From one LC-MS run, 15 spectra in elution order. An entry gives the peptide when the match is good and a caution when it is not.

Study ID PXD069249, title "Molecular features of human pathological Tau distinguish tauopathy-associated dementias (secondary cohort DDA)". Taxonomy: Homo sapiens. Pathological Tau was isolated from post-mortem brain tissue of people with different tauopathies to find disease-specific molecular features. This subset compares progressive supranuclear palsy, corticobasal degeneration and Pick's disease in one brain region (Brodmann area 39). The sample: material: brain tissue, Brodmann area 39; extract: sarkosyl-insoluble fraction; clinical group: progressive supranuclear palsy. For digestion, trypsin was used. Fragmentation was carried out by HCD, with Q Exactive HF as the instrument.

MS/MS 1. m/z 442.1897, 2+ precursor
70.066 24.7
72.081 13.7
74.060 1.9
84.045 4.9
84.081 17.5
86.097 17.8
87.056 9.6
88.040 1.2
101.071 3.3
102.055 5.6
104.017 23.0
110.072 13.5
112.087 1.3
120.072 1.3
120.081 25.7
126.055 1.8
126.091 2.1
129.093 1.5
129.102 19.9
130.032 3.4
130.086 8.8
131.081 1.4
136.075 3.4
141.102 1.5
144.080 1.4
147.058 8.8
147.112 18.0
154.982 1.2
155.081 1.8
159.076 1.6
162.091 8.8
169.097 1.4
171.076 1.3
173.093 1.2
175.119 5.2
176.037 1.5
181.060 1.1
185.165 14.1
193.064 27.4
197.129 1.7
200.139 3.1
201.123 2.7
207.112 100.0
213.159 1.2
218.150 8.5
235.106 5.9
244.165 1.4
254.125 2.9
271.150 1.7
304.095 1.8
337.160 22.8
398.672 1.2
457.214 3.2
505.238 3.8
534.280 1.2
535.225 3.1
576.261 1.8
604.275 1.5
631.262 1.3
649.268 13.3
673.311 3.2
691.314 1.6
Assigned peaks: [(84.045, "immonium E-H2O"), (87.056, "immonium N"), (102.055, "immonium E"), (112.087, "immonium R-NH3"), (120.081, "immonium F"), (193.064, "y1"), (207.112, "a2"), (235.106, "b2"), (271.150, "NR internal"), (304.095, "y2-H2O"), (398.672, "y6^2"), (457.214, "NRGE internal"), (535.225, "y4"), (631.262, "y5-H2O"), (649.268, "y5"), (691.314, "b6")]
Likeliest peptide: SFNRGEC[Propionamide]
Posterior probability: 55%

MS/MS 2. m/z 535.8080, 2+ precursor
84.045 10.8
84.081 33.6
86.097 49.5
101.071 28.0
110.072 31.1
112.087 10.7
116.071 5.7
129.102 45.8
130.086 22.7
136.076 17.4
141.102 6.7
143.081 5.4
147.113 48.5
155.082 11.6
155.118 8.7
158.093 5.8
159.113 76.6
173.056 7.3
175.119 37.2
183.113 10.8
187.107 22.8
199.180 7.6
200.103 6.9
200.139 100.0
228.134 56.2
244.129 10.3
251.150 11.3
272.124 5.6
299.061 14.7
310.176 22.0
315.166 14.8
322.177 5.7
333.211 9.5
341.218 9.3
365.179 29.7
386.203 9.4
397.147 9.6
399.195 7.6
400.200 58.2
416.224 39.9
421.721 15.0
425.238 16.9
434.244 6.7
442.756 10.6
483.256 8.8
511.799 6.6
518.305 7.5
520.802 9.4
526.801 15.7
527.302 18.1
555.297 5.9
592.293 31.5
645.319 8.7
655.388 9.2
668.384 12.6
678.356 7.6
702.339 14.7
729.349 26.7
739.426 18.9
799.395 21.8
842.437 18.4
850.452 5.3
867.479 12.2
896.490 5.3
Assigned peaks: [(84.045, "immonium Q-NH3"), (86.097, "immonium L/I"), (101.071, "immonium Q"), (112.087, "immonium R-NH3"), (158.093, "y1-NH3"), (159.113, "a2"), (175.119, "y1"), (187.107, "b2"), (315.166, "b3"), (386.203, "b4"), (399.195, "y4-NH3"), (416.224, "y4"), (434.244, "y8-NH3^2"), (442.756, "y8^2"), (526.801, "p-H2O^2"), (527.302, "p-H2O^2 isotope"), (555.297, "y5-NH3"), (655.388, "b6"), (668.384, "y6-NH3"), (739.426, "y7-NH3"), (867.479, "y8-NH3"), (896.490, "b9")]
Likeliest peptide: SVQALRPGSR
Posterior probability: 99%
PTMs: none
Precursor error: +2.1 ppm
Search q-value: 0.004
From protein: Tenascin-R (TNR, Q92752)
Residues the ladder does not order: S1-V2, L5-R6, P7-S9

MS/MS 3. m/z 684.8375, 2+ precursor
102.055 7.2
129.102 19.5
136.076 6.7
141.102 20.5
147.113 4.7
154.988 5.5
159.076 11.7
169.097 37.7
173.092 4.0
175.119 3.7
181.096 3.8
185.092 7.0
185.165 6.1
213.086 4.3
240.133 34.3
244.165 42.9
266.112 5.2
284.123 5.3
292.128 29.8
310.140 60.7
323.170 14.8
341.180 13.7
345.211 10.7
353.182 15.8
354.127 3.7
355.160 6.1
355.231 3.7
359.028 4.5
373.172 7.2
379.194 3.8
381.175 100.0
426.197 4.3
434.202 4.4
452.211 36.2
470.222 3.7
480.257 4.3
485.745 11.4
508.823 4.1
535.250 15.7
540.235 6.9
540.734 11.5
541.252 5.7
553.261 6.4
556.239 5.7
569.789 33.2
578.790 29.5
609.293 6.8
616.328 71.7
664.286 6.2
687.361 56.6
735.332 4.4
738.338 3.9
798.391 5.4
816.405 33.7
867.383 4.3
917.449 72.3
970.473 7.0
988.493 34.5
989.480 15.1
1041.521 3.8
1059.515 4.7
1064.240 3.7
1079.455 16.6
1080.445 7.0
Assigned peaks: [(102.055, "a1"), (129.102, "y1-H2O"), (141.102, "PA-CO internal"), (147.113, "y1"), (169.097, "PA internal"), (173.092, "AT internal"), (181.096, "T[Dehydrated]P internal"), (185.092, "a2"), (213.086, "b2"), (240.133, "PAA internal"), (244.165, "y2"), (292.128, "b3-H2O"), (310.140, "b3"), (323.170, "T[Dehydrated]PAA internal"), (341.180, "PAAT internal"), (345.211, "y3"), (353.182, "a4"), (373.172, "AATE internal"), (381.175, "b4"), (434.202, "b5-H2O"), (452.211, "b5"), (470.222, "PAATE internal"), (485.745, "y10-H2O^2"), (535.250, "b6-H2O"), (553.261, "b6"), (569.789, "y12-H2O^2"), (578.790, "y12^2"), (616.328, "y6"), (664.286, "b7-H2O"), (687.361, "y7"), (735.332, "b8-H2O"), (798.391, "y8-H2O"), (816.405, "y8"), (917.449, "y9"), (970.473, "y10-H2O"), (988.493, "y10"), (1041.521, "y11-H2O"), (1059.515, "y11")]
Likeliest peptide: ET[Dehydrated]PAATEAPSSTPK
Posterior probability: 55%
Lower-ranked matches: E[Dehydrated]TPAATEAPSSTPK, 30%
The peaks do not settle the modification site.
From protein: Brain acid soluble protein 1 (BASP1, P80723)

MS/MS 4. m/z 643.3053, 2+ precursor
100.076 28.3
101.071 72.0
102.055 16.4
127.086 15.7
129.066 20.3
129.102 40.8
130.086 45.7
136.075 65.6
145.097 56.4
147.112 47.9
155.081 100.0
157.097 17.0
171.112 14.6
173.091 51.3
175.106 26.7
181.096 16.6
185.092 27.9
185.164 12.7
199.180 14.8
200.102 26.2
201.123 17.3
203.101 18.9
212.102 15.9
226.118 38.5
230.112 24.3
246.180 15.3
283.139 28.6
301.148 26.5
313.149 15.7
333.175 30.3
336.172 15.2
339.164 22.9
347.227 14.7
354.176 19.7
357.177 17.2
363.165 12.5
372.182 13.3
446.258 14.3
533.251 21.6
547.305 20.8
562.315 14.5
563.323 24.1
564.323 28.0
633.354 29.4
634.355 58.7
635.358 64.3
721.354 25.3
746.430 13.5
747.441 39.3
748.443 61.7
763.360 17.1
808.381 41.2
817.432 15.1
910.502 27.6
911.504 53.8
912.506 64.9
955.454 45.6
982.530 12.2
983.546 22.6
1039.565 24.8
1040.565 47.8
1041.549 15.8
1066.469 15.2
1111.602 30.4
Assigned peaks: [(101.071, "immonium Q"), (102.055, "immonium E"), (129.102, "y1-H2O"), (130.086, "y1-NH3"), (147.112, "y1"), (175.106, "a2"), (185.092, "b2-H2O"), (203.101, "b2"), (313.149, "b3-H2O"), (333.175, "y3"), (363.165, "QFS internal"), (446.258, "y4"), (533.251, "y9-H2O^2"), (547.305, "y5"), (721.354, "y6"), (808.381, "y7"), (955.454, "y8")]
Likeliest peptide: TTQFSC[Propionamide]TLGEK
Posterior probability: 90%
PTMs: propionamide on C6
Precursor error: -4.6 ppm
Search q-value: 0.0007
From protein: Fatty acid-binding protein 5 (FABP5, Q01469)
Residues the ladder does not order: G9-E10

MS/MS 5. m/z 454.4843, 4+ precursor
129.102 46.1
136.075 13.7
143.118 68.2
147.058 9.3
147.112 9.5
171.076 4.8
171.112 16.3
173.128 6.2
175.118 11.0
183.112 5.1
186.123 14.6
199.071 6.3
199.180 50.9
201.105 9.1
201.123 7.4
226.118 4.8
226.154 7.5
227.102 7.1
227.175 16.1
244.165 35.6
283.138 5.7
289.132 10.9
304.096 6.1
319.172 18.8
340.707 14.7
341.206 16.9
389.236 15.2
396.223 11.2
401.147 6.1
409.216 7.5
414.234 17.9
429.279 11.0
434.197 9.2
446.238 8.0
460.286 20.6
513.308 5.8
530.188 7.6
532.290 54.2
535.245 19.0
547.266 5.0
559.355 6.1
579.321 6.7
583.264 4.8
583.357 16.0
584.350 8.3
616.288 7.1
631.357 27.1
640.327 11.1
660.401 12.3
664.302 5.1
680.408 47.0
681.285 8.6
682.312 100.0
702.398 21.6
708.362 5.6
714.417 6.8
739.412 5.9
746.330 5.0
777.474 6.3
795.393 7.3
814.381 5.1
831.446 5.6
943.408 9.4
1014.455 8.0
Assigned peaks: [(129.102, "y1-H2O"), (143.118, "a2"), (147.112, "y1"), (171.112, "b2"), (226.154, "y2-H2O"), (244.165, "y2"), (289.132, "CGK internal"), (341.206, "b7^2"), (401.147, "PEC[Propionamide] internal"), (414.234, "GDKL internal"), (429.279, "y4"), (530.188, "PEC[Propionamide]E internal"), (532.290, "y5"), (584.350, "b6"), (616.288, "y11^2"), (631.357, "y6"), (702.398, "y7"), (814.381, "y15-NH3^2"), (831.446, "y8")]
Likeliest peptide: AVGDKLPEC[Propionamide]EAVCGKPK
Posterior probability: 70%

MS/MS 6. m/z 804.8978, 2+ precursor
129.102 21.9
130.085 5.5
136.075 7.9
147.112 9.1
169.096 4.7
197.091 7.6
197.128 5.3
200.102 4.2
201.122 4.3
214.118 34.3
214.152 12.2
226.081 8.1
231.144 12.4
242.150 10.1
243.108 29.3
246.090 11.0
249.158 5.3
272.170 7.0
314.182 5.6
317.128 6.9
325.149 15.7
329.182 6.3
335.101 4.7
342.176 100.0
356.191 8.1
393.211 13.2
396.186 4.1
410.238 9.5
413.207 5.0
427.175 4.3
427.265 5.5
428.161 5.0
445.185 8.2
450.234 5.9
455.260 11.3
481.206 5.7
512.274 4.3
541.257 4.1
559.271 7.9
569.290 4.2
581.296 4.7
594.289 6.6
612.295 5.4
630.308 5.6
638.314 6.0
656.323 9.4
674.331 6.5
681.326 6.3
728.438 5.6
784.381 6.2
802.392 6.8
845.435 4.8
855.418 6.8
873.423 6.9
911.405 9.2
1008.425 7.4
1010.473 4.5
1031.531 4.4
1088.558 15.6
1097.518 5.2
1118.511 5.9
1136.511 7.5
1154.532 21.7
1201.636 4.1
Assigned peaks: [(129.102, "y1-H2O"), (130.085, "y1-NH3"), (147.112, "y1"), (197.091, "b2-NH3"), (200.102, "QA internal"), (201.122, "VT internal"), (214.118, "b2"), (214.152, "QI-CO internal"), (242.150, "QI internal"), (243.108, "NQ internal"), (314.182, "a3"), (325.149, "b3-NH3"), (329.182, "SLQ internal"), (335.101, "QAC[Dioxidation] internal"), (342.176, "b3"), (356.191, "NQI internal"), (427.265, "a4"), (455.260, "b4"), (481.206, "y4"), (594.289, "y5"), (681.326, "y6"), (911.405, "y8"), (1010.473, "y9"), (1097.518, "y10"), (1136.511, "y11-H2O"), (1154.532, "y11")]
Likeliest peptide: VNQIGSVTESLQAC[Dioxidation]K
Posterior probability: 60%
Lower-ranked matches: VNQIGSVTESIQAC[Dioxidation]K, 25%
The sequence fits with Ile and with Leu.

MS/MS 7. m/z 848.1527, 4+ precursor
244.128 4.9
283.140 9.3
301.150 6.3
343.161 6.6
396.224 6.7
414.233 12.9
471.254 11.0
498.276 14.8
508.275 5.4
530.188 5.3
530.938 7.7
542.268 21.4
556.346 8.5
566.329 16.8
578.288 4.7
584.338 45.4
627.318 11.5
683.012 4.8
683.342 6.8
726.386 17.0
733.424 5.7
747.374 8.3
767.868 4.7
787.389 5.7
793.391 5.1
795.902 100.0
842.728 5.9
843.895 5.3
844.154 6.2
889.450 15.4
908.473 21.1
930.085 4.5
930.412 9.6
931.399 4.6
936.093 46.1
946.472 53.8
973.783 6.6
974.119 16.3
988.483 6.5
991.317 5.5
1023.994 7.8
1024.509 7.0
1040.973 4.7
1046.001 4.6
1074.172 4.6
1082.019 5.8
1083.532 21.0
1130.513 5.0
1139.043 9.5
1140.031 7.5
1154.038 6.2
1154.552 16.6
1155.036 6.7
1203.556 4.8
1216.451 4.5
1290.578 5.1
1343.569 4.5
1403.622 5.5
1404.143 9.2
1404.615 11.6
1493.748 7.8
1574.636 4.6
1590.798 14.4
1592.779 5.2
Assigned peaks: [(244.128, "DK internal"), (301.150, "GDK internal"), (343.161, "b4"), (414.233, "GDKL internal"), (471.254, "b5"), (498.276, "y4"), (508.275, "PPEIA internal"), (530.188, "PEC[Propionamide]E internal"), (530.938, "y14^3"), (542.268, "y9^2"), (556.346, "a6"), (566.329, "b6-H2O"), (584.338, "b6"), (627.318, "y5"), (726.386, "y6"), (747.374, "y13^2"), (787.389, "y14-NH3^2"), (795.902, "y14^2"), (843.895, "p-NH3^4"), (889.450, "y7"), (908.473, "y16^2"), (936.093, "y25^3"), (946.472, "y8"), (973.783, "y26^3"), (974.119, "y26^3 isotope"), (988.483, "y18^2"), (1046.001, "y19^2"), (1083.532, "y9"), (1130.513, "y21-NH3^2"), (1139.043, "y21^2"), (1154.038, "b22^2"), (1154.552, "y10"), (1203.556, "y22^2"), (1290.578, "y23^2"), (1403.622, "y25^2"), (1493.748, "y13"), (1574.636, "b15"), (1590.798, "y14")]
Likeliest peptide: AVGDKLPEC[Propionamide]EADDGCPKPPEIAHGYVEHSVR
Posterior probability: 75%

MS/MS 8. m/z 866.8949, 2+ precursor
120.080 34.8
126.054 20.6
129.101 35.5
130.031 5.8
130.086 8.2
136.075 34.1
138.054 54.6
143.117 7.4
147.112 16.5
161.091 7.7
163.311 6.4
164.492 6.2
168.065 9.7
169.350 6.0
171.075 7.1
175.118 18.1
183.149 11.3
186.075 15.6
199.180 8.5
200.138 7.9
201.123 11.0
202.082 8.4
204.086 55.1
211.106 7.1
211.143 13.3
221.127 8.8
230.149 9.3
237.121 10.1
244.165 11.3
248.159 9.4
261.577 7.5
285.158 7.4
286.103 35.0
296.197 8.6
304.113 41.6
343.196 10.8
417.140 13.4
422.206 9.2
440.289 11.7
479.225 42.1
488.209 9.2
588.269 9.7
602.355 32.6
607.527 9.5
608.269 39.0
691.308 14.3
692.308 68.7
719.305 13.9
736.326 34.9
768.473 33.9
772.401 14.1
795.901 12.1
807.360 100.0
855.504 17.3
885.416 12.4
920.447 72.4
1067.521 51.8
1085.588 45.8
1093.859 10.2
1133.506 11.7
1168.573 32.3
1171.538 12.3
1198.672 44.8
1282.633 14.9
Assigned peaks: [(120.080, "immonium F"), (129.101, "y1-H2O"), (130.086, "y1-NH3"), (147.112, "y1"), (161.091, "a2"), (171.075, "b2-H2O"), (230.149, "y2-H2O"), (248.159, "y2"), (286.103, "b3-H2O"), (304.113, "b3"), (422.206, "y3"), (479.225, "y4"), (608.269, "y5"), (719.305, "y6-NH3"), (736.326, "y6"), (807.360, "y7"), (920.447, "y8"), (1067.521, "y9"), (1168.573, "y10")]
Likeliest peptide: TSDFNTFLAQEGC[Propionamide]TK
Posterior probability: 90%
PTMs: propionamide on C13
Precursor error: -1.2 ppm
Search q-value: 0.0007
From protein: Cysteine and histidine-rich domain-containing protein 1 (CHORDC1, Q9UHD1)
Residues the ladder does not order: T1-D3, F4-N5

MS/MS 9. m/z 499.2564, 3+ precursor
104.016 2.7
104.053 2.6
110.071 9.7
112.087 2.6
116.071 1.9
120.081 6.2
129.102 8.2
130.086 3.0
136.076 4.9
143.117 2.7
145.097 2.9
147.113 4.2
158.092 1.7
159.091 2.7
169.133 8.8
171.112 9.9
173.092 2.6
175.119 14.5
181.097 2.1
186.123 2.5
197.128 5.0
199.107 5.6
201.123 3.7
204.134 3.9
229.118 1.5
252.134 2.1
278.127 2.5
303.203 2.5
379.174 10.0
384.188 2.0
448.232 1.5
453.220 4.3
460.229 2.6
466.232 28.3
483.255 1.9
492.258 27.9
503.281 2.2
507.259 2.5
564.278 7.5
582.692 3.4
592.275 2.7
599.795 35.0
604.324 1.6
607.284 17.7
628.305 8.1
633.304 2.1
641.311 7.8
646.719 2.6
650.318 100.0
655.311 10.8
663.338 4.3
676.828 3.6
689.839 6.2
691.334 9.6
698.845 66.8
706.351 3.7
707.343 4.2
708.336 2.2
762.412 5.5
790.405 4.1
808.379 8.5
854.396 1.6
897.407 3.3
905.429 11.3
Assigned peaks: none
Likeliest peptide: no confident match

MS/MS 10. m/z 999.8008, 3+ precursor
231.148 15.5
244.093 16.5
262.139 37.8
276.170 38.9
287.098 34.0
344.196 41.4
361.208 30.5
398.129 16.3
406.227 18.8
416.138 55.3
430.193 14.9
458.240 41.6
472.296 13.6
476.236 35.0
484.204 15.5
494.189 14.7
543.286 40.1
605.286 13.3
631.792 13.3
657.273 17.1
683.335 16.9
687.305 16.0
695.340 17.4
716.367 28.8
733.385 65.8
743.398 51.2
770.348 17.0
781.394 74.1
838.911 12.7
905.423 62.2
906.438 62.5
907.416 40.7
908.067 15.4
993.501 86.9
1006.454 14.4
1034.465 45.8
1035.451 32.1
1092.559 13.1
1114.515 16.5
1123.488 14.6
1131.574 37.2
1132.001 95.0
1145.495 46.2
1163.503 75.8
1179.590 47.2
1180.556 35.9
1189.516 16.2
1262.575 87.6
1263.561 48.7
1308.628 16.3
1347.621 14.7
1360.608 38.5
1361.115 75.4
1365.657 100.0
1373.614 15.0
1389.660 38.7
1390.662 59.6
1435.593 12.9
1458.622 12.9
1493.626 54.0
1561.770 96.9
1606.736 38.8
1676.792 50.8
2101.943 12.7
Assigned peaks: [(262.139, "y2"), (276.170, "b2"), (344.196, "FPV internal"), (361.208, "y3"), (430.193, "EGDK internal"), (458.240, "PVFN internal"), (472.296, "b4"), (476.236, "y4"), (605.286, "y5"), (631.792, "y11^2"), (657.273, "PATEEE internal"), (687.305, "y12-NH3^2"), (695.340, "b12^2"), (716.367, "b6-NH3"), (733.385, "y6"), (905.423, "y8"), (907.416, "y24^3"), (1034.465, "y9"), (1123.488, "b20-NH3^2"), (1131.574, "b10"), (1132.001, "b20^2"), (1145.495, "y10-H2O"), (1163.503, "y10"), (1262.575, "y11"), (1360.608, "y24^2"), (1361.115, "y24^2 isotope"), (1373.614, "y12-NH3"), (1389.660, "b12"), (1390.662, "b12 isotope"), (1493.626, "y13"), (1606.736, "y14")]
Likeliest peptide: KFPVFNPATEEELCQVEEGDKEDVDK with an M+2 precursor
Posterior probability: 95%
PTMs: none
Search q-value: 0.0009
From protein: Aldehyde dehydrogenase 1A1 (ALDH1A1, P00352)
Residues the ladder does not order: K1-F2, P3-V4, F5-E10, C14-Q15, G19-D20, D25-K26

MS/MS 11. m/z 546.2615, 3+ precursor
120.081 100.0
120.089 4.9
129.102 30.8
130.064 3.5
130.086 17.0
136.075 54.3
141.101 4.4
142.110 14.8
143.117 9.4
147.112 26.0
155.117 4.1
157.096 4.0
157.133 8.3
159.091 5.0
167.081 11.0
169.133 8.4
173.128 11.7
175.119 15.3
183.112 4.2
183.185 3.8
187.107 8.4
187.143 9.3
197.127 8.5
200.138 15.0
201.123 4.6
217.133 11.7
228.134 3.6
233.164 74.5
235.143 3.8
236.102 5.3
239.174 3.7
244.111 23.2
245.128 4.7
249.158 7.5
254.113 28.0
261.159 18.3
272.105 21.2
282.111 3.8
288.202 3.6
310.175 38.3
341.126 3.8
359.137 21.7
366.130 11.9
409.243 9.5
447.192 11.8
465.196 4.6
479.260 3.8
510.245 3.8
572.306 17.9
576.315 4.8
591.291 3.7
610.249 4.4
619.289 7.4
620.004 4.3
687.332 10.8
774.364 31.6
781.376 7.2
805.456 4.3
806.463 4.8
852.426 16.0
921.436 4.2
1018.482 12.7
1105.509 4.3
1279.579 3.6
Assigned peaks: [(120.081, "immonium F"), (129.102, "y1-H2O"), (130.086, "y1-NH3"), (136.075, "immonium Y"), (147.112, "y1"), (217.133, "PF-CO internal"), (233.164, "a2"), (244.111, "PC[Propionamide]-CO internal"), (245.128, "PF internal"), (261.159, "b2"), (272.105, "PC[Propionamide] internal"), (310.175, "y2"), (341.126, "PC[Propionamide]S-H2O internal"), (359.137, "PC[Propionamide]S internal"), (366.130, "SDY internal"), (409.243, "y3"), (465.196, "SDYV internal"), (572.306, "y4"), (591.291, "a5"), (610.249, "PFSDY internal"), (619.289, "b5"), (687.332, "y5"), (774.364, "y6"), (921.436, "y7"), (1018.482, "y8"), (1105.509, "y9")]
Likeliest peptide: FIPC[Propionamide]SPFSDYVYK
Posterior probability: 75%

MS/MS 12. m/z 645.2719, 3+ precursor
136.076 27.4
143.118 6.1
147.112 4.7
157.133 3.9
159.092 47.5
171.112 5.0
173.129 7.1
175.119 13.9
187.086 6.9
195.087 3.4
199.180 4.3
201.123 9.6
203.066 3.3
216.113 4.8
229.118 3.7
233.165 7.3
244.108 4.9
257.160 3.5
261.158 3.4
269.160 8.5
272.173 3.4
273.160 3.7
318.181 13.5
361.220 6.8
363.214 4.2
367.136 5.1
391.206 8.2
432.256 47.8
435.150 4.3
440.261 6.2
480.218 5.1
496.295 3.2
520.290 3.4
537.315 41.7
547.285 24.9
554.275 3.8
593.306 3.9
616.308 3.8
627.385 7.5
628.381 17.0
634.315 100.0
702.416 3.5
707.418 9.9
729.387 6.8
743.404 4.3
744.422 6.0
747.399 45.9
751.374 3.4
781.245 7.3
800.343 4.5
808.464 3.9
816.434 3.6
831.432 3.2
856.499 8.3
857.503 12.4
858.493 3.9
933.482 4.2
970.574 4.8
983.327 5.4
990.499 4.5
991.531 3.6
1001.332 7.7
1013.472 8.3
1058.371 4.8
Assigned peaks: [(136.076, "immonium Y"), (159.092, "immonium W"), (173.129, "LS-CO internal"), (175.119, "y1"), (201.123, "LS internal"), (203.066, "SD internal"), (216.113, "GW-CO internal"), (244.108, "GW internal"), (257.160, "y2-NH3"), (361.220, "y3"), (432.256, "y4"), (435.150, "b4"), (547.285, "y5"), (616.308, "y6-H2O"), (634.315, "y6"), (729.387, "y7-H2O"), (747.399, "y7"), (781.245, "b7"), (933.482, "y8"), (983.327, "b9-H2O"), (990.499, "y9"), (1001.332, "b9")]
Likeliest peptide: N[Deamidated]GFDQCDYGWLSDASVR
Posterior probability: 95%
PTMs: deamidation on N1
Precursor error: -0.5 ppm
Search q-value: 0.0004
From protein: Versican core protein (VCAN, P13611)
Residues the ladder does not order: N1-D4, Q5-D7, S15-V16

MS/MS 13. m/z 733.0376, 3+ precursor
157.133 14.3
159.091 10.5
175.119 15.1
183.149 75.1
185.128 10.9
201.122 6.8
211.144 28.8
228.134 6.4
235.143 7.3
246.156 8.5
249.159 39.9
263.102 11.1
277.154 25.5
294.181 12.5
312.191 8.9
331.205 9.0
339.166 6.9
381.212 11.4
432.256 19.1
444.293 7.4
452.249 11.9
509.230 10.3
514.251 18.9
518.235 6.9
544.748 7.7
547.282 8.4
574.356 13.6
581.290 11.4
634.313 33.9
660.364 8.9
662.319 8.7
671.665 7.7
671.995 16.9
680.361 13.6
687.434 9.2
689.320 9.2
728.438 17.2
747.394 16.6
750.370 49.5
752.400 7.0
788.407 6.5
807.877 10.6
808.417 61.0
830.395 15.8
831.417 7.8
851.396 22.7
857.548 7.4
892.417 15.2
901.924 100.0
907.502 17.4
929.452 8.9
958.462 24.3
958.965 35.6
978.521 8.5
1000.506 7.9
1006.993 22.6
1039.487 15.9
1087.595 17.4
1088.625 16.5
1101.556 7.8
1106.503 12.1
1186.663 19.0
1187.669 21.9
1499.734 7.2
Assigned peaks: none
Likeliest peptide: no peptide assigned

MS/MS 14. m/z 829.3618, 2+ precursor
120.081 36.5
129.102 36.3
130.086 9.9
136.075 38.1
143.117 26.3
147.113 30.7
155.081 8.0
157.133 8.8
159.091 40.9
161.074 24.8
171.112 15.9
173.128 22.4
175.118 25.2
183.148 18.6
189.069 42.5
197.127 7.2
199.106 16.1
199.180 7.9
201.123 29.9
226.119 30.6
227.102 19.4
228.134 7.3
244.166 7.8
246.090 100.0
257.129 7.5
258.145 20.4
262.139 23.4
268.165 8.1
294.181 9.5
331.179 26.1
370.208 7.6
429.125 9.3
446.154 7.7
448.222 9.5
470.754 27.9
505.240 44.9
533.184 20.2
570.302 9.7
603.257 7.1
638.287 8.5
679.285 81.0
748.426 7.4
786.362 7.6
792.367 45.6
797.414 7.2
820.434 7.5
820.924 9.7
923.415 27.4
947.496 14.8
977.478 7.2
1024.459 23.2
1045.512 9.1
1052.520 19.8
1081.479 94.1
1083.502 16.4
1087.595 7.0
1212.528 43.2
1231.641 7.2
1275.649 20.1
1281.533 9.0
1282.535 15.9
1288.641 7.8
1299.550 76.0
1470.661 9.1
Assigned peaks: [(129.102, "y1-H2O"), (130.086, "y1-NH3"), (143.117, "GL-CO internal"), (147.113, "y1"), (159.091, "immonium W"), (161.074, "a2"), (171.112, "GL internal"), (173.128, "LS-CO internal"), (189.069, "b2"), (201.123, "LS internal"), (246.090, "b3"), (258.145, "GLS internal"), (262.139, "y2"), (448.222, "y3"), (505.240, "y4"), (533.184, "C[Propionamide]GWD internal"), (679.285, "y5"), (792.367, "y6"), (923.415, "y7"), (1024.459, "y8"), (1081.479, "y9"), (1212.528, "y10"), (1281.533, "y11-H2O"), (1282.535, "y11-NH3"), (1299.550, "y11")]
Likeliest peptide: GMGLSMGTMIC[Propionamide]GWDK
Posterior probability: 90%
PTMs: propionamide on C11
Precursor error: -2.5 ppm
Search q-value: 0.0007
From protein: Proteasome subunit beta type-5 (PSMB5, P28074)
Residues the ladder does not order: G1-M2

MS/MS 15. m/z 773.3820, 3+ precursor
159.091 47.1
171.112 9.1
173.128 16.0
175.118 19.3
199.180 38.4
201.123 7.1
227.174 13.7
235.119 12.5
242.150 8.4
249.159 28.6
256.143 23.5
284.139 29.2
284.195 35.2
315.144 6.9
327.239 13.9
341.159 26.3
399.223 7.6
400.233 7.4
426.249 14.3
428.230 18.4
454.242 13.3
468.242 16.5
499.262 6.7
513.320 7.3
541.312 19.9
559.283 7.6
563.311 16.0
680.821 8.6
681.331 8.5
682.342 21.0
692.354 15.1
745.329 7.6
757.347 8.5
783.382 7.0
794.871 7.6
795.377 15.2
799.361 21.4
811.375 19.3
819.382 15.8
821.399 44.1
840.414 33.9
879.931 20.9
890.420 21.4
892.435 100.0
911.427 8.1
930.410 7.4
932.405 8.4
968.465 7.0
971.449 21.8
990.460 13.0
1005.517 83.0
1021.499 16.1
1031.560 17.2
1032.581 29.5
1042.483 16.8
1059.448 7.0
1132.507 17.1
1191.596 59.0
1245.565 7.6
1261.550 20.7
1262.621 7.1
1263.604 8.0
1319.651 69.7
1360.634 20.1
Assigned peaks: [(159.091, "immonium W"), (249.159, "a2"), (680.821, "y11^2"), (681.331, "y17^3"), (745.329, "y12^2"), (794.871, "y13^2"), (819.382, "y6"), (879.931, "y15^2"), (890.420, "y7"), (1021.499, "y17^2"), (1132.507, "y9"), (1261.550, "y10"), (1360.634, "y11")]
Likeliest peptide: LYPWGIVEVENQAHC[Propionamide]DFVK
Posterior probability: 65%